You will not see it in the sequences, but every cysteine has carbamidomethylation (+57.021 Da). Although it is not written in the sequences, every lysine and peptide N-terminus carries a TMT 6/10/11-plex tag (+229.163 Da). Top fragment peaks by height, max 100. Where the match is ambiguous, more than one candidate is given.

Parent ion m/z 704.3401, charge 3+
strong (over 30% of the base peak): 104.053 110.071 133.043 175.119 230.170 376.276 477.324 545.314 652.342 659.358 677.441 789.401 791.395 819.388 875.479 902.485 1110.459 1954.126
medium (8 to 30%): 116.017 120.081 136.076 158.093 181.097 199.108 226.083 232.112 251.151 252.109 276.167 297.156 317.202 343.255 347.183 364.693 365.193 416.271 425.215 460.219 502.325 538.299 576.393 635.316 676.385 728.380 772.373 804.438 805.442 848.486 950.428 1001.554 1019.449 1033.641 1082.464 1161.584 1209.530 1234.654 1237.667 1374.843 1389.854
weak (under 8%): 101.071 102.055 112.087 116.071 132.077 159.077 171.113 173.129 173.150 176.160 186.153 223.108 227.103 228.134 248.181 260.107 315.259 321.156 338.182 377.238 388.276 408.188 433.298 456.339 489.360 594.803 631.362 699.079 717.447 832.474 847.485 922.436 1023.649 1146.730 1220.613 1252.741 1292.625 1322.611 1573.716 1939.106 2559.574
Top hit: SVENCMCVLHNLSYR
ID confidence: almost certain
Alternative assignments: none
Modifications: only the fixed ones
Elemental formula: C85[13C]4H144N25[15N]O27S3
Calculated mass: 2109.9961 Da
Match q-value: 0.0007
Source protein: Plakophilin-1 (PKP1, Q13835)
Protein positions: 471-485
Protein's organism: Homo sapiens
Observed mass: 2109.998 Da
Order not fixed by the main ion series: none
Annotated peaks: {"789.401": "y6", "230.170": "intact tag", "819.388": "b5", "110.071": "immonium H", "659.358": "b4", "133.043": "immonium C(cam)", "652.342": "y5", "902.485": "y7", "545.314": "b3", "175.119": "y1", "1110.459": "b7", "104.053": "immonium M", "791.395": "a5", "950.428": "b6", "416.271": "b2", "1161.584": "y9", "1001.554": "y8", "538.299": "y4", "252.109": "HN internal", "136.076": "immonium Y", "365.193": "LHN internal", "158.093": "y1-NH3", "425.215": "y3", "1082.464": "a7", "251.151": "LH internal", "317.202": "b1", "1209.530": "b8", "635.316": "y5-NH3", "232.112": "CV-CO internal", "772.373": "y6-NH3", "1322.611": "b9", "408.188": "y3-NH3", "1292.625": "y10", "338.182": "y2", "102.055": "immonium E", "631.362": "a4", "922.436": "a6", "228.134": "NL internal", "388.276": "a2", "112.087": "immonium R-NH3", "1573.716": "b11", "260.107": "CV internal", "321.156": "y2-NH3"}

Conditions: Species sampled: Homo sapiens. The sample: material: esophageal biopsy; multiplexed: Barrett's esophagus, paired adjacent normal and non-Barrett's control biopsies. Protein cleavage by trypsin. Mass spectrometer used: Q Exactive HF-X. Peaks come from MaxQuant's processed lists, in which most multiply charged fragments are given as 1+.